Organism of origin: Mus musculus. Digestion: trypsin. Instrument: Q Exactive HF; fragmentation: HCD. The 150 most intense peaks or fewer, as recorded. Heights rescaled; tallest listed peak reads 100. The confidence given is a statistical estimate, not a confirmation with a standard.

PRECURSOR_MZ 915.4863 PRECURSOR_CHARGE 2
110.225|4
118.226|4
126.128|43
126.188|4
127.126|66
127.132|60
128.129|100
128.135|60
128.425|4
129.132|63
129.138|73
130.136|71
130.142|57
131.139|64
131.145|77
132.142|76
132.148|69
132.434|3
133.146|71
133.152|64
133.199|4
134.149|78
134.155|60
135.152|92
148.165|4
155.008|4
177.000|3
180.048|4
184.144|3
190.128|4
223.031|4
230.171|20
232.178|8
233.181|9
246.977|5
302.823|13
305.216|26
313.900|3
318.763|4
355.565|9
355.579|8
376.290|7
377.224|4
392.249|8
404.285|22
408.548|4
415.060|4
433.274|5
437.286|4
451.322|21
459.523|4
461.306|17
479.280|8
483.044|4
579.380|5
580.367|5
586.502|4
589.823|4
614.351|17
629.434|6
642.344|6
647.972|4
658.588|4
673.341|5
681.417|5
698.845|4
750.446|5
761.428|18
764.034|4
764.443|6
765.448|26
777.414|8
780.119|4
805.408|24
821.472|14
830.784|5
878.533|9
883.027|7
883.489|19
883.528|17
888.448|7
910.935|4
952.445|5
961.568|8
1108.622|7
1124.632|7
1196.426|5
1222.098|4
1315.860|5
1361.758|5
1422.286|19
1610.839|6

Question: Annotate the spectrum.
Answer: 126.128: tag reporter, 127.126: tag reporter, 127.132: tag reporter, 128.129: tag reporter, 128.135: tag reporter, 129.132: tag reporter, 129.138: tag reporter, 130.136: tag reporter, 130.142: tag reporter, 131.139: tag reporter, 131.145: tag reporter, 132.142: tag reporter, 132.148: tag reporter, 133.146: tag reporter, 133.152: tag reporter, 134.149: tag reporter, 134.155: tag reporter, 135.152: tag reporter, 305.216: intact tag, 392.249: b1, 451.322: y1, 479.280: b2, 579.380: y2, 614.351: a3, 642.344: b3, 765.448: y4, 777.414: a4, 805.408: b4, 878.533: y5, 883.489: parent-64^2+, 888.448: b5-64, 952.445: b5, 961.568: y6-64, 1124.632: y7-64

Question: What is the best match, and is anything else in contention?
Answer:
1. (tmtpro)-SSYYM(ox)IGEQK(tmtpro)	99%

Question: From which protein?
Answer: Nicotinamide N-methyltransferase (Nnmt, O55239), residues 201 to 210.